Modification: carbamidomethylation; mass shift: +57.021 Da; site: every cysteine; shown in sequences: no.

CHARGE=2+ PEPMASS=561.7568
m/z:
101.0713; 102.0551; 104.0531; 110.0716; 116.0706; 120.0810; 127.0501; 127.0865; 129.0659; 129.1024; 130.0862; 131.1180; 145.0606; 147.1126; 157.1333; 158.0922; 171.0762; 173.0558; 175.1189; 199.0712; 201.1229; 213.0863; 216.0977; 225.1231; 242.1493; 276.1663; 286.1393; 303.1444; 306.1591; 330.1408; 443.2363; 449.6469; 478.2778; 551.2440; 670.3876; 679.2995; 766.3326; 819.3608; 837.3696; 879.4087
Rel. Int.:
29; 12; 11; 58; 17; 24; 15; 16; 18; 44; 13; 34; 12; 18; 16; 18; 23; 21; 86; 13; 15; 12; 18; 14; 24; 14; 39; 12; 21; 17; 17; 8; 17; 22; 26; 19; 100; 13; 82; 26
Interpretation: GDIASQNMMR - confident
PTMs: none
Bonds covered: 7 of 9
Protein: Collagen alpha-1(XII) chain (COL12A1, Q99715)
Location: 2896-2905
Species: Homo sapiens
Measured neutral mass: 1121.499 Da
Order not fixed by the main ion series: G1-D2, N7-M8
Fragment matches: 101.0713 imm. Q; 104.0531 imm. M; 145.0606 a2; 158.0922 y1-NH3; 173.0558 b2; 175.1189 y1; 216.0977 int. SQ; 286.1393 b3; 306.1591 y2; 330.1408 int. SQN; 551.2440 y4; 679.2995 y5; 766.3326 y6; 819.3608 y7-H2O; 837.3696 y7

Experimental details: The origin of the sample is Homo sapiens. Sample conditions: material: Dupuytren's nodule explant tissue; clinical group: Dupuytren's disease. Cleaved with trypsin. The measurements were made on Q Exactive.